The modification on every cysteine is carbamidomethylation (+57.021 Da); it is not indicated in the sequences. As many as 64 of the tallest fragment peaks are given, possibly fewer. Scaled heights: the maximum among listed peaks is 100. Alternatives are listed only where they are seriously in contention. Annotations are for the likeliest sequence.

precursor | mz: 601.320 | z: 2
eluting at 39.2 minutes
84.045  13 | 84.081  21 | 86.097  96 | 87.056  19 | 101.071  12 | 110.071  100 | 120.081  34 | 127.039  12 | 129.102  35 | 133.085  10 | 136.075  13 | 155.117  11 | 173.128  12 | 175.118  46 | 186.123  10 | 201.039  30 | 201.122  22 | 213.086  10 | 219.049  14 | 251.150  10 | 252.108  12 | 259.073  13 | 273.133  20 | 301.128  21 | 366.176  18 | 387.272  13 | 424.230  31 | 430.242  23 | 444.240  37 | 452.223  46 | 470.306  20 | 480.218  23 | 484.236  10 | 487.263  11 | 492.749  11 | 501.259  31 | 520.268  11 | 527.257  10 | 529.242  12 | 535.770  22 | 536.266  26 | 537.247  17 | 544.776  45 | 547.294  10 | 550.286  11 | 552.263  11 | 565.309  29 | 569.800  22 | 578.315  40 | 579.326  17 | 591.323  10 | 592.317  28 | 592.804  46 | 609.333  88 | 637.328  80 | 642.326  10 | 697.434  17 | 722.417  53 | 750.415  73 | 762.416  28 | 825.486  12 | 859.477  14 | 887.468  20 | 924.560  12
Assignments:
* 175.118 = y1
* 637.328 = y5
* 750.415 = y6
* 887.468 = y7
* 444.240 = y7^2
* 501.259 = y8^2
* 544.776 = y9^2
* 201.122 = b2
* 452.223 = b4
* 565.309 = b5
* 492.749 = y8-NH3^2
* 535.770 = y9-H2O^2
* 536.266 = y9-NH3^2
* 547.294 = b5-H2O
* 173.128 = a2
* 424.230 = a4
* 592.317 = parent-H2O^2
* 592.804 = parent-NH3^2
* 251.150 = int(HI)
* 252.108 = int(NH)
* 86.097 = Imm-L/I
* 87.056 = Imm-N
* 110.071 = Imm-H
* 120.081 = Imm-F
Potential peptides:
* LSNHISS(fo)LFR 65%
* LSNHIS(fo)SLFR 20%
The doubt is over which residue is modified.
Protein match: Glucose-6-phosphate 1-dehydrogenase (G6PD, P11413)
Species: Homo sapiens

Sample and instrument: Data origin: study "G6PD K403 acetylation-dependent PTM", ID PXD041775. Biological source: Homo sapiens. The sample: strain: HEK293T; material: immunoprecipitated Flag-tagged G6PD (gel band); extract: anti-Flag immunoprecipitation, in-gel tryptic digest. Enzyme used for proteolysis: trypsin. MS instrument: Q Exactive | fragmentation: HCD.